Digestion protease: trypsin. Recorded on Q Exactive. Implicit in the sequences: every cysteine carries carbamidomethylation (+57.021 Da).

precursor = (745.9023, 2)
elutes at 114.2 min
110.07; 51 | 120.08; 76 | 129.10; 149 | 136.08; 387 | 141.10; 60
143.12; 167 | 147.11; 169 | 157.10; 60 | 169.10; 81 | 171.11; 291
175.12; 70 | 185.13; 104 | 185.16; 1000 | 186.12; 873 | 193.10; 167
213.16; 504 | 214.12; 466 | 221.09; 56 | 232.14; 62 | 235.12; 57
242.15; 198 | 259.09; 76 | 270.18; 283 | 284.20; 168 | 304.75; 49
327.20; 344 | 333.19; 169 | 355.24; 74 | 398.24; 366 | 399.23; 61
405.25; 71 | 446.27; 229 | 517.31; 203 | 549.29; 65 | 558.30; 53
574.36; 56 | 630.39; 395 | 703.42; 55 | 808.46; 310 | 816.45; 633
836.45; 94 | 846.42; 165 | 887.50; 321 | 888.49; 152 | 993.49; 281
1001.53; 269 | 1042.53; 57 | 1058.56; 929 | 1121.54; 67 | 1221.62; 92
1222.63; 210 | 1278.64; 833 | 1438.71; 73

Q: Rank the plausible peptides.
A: IVGYGNAADLALTGR (confidence 99%)

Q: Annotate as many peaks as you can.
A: 129.10 is int. VG-28 | 136.08 is imm(Y) | 157.10 is int. VG | 175.12 is y1 | 185.13 is int. LA | 185.16 is a2 | 193.10 is int. GY-28 | 213.16 is b2 | 221.09 is int. GY | 232.14 is y2 | 270.18 is b3 | 333.19 is y3 | 446.27 is y4 | 517.31 is y5 | 630.39 is y6 | 816.45 is y8 | 887.50 is y9 | 1001.53 is y10 | 1058.56 is y11 | 1221.62 is y12 | 1278.64 is y13

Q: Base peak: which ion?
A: The peak at m/z 185.16 is assigned to a2, which represents the first 2 residues (IV), charge 1+, minus CO.

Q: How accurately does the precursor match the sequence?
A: With a calculated m/z of 745.9017, the error comes to +0.8 ppm.